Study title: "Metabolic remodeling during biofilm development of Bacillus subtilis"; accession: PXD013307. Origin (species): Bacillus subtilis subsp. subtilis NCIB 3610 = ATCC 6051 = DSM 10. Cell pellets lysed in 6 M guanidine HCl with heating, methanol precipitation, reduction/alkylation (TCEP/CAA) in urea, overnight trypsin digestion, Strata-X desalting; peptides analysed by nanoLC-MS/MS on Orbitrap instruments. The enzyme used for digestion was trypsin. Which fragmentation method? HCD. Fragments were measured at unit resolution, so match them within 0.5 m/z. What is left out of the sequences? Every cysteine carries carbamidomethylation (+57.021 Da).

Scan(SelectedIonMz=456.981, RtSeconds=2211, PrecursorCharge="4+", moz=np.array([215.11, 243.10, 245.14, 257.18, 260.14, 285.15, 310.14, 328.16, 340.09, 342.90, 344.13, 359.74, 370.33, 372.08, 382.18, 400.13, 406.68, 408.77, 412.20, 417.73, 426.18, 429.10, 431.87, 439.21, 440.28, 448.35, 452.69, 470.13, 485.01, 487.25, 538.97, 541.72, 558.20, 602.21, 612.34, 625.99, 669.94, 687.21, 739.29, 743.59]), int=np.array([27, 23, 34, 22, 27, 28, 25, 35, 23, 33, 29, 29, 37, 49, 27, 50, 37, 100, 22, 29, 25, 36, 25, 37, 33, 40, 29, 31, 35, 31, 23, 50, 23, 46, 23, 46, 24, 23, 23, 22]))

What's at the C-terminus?
It is lysine (K).

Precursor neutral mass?
Multiplying (m/z − 1.00728) by 4 gives a neutral mass of 1823.895 Da.

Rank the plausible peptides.
TTHFDFHSIHDNLLK, probability 0.99

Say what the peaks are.
408.77,y10 3+ or b10 3+
541.72,y13 3+
602.21,y5 or b5
370.33,y6 2+
485.01,b12 3+
487.25,y4 or b4
470.13,y8 2+
359.74,y9 3+
452.69,precursor-H2O 4+
285.15,y7 3+
260.14,y2
669.94,b11 2+ or y11 2+
243.10,y2-NH3
340.09,b3
612.34,b10 2+ or y10 2+
538.97,y9 2+
739.29,y6
743.59,y12 2+